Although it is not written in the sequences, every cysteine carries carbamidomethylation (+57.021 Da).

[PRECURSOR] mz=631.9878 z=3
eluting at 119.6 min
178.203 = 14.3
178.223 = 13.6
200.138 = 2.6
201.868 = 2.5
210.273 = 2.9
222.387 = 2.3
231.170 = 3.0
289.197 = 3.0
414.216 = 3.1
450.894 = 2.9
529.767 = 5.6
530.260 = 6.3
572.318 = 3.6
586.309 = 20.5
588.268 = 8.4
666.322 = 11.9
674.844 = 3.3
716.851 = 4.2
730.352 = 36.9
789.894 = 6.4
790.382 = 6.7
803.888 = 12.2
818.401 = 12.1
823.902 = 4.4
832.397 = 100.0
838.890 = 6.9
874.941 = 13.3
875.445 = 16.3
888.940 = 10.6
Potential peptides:
- RCRDPLPYICQFGIV: confident, 99%
Error: +1.4 ppm
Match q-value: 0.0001
Observed mass: 1892.942 Da
Peak labels: 231.170 = y2; 588.268 = b4; 529.767 = b8++; 586.309 = b9++; 666.322 = b10++; 730.352 = b11++; 803.888 = b12++; 832.397 = b13++; 888.940 = b14++

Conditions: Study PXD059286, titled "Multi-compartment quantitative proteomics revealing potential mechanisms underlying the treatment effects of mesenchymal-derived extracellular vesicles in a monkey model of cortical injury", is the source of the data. Organism(s): Macaca mulatta. Recorded for this sample: material: depleted plasma; health: cortical injury of primary motor cortex; time: 14 days after injury (before second infusion). Protein digestion was performed with trypsin. How were the spectra acquired? On Orbitrap Fusion Lumos, using HCD.